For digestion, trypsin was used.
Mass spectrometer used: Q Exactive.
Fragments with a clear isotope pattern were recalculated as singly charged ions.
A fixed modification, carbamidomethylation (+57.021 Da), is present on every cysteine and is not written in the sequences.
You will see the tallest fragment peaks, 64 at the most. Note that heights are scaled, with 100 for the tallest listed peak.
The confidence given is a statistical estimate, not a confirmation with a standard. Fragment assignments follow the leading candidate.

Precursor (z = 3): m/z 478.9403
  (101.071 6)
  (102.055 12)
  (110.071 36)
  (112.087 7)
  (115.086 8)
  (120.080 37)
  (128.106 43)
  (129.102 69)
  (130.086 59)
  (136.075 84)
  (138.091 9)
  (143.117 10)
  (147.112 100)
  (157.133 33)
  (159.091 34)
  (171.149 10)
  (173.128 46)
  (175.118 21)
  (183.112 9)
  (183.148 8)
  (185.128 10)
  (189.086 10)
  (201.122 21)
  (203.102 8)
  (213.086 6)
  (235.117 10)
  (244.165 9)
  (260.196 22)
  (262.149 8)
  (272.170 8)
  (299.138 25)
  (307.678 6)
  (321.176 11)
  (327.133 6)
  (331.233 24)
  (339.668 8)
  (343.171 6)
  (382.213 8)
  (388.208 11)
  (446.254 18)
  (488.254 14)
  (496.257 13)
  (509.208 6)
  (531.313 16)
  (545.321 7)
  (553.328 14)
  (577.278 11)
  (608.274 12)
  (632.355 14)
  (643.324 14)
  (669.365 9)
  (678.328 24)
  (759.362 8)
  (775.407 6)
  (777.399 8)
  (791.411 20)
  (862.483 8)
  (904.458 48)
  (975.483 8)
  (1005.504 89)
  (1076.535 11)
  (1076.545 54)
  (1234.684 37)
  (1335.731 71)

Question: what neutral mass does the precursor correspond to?
1433.799 Da; that is (m/z − 1.00728) times 3.

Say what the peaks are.
147.112,y1
260.196,y2
331.233,y3
446.254,y4
545.321,y5
553.328,y10^2
1234.684,y11
1335.731,y12
201.122,b2
777.399,b7
129.102,y1-18
130.086,y1-17
183.112,b2-18
173.128,a2
343.171,EGR internal
102.055,immonium E
110.071,immonium H
112.087,immonium R-17

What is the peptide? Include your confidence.
VTEGRPHIVDAIK (0.99)

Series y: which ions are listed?
y1, y2, y3, y4, y5, y10, y11 and y12.

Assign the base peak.
Peak m/z 147.112 -> y1: the last residue (K), charge 1+.